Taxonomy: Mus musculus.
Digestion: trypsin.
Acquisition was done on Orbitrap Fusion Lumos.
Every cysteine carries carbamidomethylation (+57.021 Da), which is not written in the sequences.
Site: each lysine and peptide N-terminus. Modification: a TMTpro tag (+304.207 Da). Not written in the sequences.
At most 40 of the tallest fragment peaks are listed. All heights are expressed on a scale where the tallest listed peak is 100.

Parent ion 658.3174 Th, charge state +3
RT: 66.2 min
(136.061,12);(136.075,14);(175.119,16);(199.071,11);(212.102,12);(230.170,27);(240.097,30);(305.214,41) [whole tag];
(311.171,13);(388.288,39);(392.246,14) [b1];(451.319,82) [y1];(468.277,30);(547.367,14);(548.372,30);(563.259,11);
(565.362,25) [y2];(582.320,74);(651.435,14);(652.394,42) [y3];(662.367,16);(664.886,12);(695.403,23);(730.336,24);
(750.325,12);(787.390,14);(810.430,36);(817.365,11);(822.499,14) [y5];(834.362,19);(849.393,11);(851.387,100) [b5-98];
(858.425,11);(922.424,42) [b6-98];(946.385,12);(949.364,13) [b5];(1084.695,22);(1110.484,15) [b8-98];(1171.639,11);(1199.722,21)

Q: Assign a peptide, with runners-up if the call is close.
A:
1) SQS[Phospho]M[Oxidation]DAMGLSNK (high)

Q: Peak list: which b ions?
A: b1 and b5.

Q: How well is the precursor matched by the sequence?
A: From the calculated m/z, 658.3170, an error of +0.6 ppm follows.